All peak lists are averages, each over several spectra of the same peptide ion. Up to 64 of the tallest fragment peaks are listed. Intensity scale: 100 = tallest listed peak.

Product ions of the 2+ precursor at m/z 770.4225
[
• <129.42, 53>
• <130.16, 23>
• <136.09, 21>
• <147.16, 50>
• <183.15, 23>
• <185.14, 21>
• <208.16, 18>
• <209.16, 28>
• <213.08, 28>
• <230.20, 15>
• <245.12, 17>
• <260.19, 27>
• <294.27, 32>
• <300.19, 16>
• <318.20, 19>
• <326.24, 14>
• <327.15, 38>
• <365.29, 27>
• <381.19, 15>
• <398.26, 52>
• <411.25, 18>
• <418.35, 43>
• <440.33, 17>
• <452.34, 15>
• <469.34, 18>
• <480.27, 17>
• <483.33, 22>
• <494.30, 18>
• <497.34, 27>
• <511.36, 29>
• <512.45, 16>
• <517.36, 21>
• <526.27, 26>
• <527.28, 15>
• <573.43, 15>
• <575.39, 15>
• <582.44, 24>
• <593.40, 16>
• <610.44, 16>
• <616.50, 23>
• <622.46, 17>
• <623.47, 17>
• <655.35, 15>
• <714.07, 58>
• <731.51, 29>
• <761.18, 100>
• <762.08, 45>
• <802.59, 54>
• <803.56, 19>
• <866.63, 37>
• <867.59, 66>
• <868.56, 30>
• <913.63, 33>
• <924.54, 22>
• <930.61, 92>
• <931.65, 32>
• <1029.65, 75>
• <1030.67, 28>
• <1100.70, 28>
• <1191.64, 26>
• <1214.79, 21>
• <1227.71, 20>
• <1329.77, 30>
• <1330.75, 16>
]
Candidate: LPDNAVQADVVSALK (confident, 99%)
Chemical formula: C67H114N18O23; Matched intensity: 54%
Explained peaks: 147.16 is y1, 260.19 is y2, 418.35 is y4, 517.36 is y5, 616.50 is y6, 731.51 is y7, 802.59 is y8, 930.61 is y9, 1029.65 is y10, 1100.70 is y11, 1214.79 is y12, 1329.77 is y13, 714.07 is y14^2, 326.24 is b3, 440.33 is b4, 511.36 is b5, 610.44 is b6, 924.54 is b9, 130.16 is y1-17, 494.30 is b5-17, 593.40 is b6-17, 1191.64 is b12-18, 183.15 is a2, 483.33 is a5, 582.44 is a6, 761.18 is precursor-18^2, 803.56 is y8+i, 931.65 is y9+i, 1030.67 is y10+i, 1330.75 is y13+i

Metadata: Organism: Zea mays. Peptides were fragmented with HCD. Fragment m/z values are accurate only to about 0.5.